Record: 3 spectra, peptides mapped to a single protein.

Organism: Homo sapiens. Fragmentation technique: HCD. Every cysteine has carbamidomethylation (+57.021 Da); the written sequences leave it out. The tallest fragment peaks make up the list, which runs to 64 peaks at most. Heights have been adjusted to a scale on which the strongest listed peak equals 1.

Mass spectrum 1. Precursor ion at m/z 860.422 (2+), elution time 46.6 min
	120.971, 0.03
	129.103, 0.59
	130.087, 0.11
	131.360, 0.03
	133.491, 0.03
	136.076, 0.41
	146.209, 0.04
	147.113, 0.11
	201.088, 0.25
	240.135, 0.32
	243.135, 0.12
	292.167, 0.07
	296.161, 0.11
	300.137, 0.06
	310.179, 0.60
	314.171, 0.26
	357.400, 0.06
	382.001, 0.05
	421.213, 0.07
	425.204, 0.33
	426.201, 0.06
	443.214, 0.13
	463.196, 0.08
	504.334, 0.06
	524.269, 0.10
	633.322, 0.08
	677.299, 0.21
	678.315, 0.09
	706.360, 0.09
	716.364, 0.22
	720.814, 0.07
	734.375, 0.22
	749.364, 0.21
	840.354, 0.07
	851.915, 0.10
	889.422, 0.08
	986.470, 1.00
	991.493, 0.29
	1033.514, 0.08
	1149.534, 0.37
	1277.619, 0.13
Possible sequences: {"EALEKYPMAYVDYK": "99%"}
Ions assigned:
y1-H2O	129.103
y1-NH3	130.087
imm. Y	136.076
y1	147.113
b2	201.088
LE internal	243.135
y2-H2O	292.167
b3-H2O	296.161
PMA internal	300.137
y2	310.179
b3	314.171
EKY internal	421.213
y3	425.204
b4	443.214
y4	524.269
PMAYVD internal	677.299
b6-H2O	716.364
b6	734.375
precursor-NH3^2	851.915
y7	889.422
y8	986.470
b9	1033.514
y9	1149.534
y10	1277.619

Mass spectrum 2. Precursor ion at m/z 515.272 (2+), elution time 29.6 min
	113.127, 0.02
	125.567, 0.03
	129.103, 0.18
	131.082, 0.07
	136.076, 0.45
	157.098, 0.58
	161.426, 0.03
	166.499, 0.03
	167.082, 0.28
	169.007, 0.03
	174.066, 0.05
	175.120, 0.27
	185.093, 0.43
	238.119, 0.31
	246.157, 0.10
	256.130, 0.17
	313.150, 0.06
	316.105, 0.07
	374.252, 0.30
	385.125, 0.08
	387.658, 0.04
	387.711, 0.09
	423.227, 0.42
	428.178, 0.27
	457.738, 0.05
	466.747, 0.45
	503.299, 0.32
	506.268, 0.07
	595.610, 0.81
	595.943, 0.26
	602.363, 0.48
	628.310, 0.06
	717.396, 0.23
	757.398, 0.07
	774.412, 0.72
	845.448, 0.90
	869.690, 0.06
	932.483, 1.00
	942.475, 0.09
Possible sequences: {"PSAGDVEKAR": "99%"}
Ions assigned:
a2	157.098
b2-H2O	167.082
y1	175.120
b2	185.093
b3-H2O	238.119
y2	246.157
b3	256.130
b4	313.150
y3	374.252
y7^2	387.711
y8^2	423.227
b5	428.178
y9-H2O^2	457.738
y9^2	466.747
y4	503.299
precursor-H2O^2	506.268
y5	602.363
y6	717.396
y7	774.412
y8	845.448
y9	932.483

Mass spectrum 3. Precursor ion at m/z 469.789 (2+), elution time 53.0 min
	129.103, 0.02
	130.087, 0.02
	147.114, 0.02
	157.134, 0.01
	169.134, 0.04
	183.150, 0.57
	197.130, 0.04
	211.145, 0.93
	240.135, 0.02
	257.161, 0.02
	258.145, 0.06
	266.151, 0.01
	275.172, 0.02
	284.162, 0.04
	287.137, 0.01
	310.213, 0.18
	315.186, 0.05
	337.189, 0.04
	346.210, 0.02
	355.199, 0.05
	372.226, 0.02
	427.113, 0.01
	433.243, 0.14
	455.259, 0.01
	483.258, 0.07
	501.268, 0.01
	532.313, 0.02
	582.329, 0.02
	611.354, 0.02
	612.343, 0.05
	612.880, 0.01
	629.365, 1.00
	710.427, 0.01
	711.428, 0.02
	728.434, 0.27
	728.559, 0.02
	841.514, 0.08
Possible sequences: {"PLVPVSAQK": "99%"}
Ions assigned:
y1-H2O	129.103
y1-NH3	130.087
y1	147.114
VP-CO internal	169.134
a2	183.150
VP internal	197.130
b2	211.145
y2-H2O	257.161
y2-NH3	258.145
PVS-H2O internal	266.151
y2	275.172
PVS internal	284.162
SAQ internal	287.137
b3	310.213
y6^2	315.186
y3	346.210
PVSA internal	355.199
y4	433.243
PVSAQ internal	483.258
y5	532.313
y6-H2O	611.354
y6-NH3	612.343
y6	629.365
y7-H2O	710.427
y7	728.434
y8	841.514

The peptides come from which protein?
Mitochondrial import receptor subunit TOM34 (TOMM34, Q15785).

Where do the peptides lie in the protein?
EALEKYPMAYVDYK (96-109), PLVPVSAQK (148-156), PSAGDVEKAR (185-194).

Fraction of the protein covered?
Together they cover 33 out of 309 residues (11%).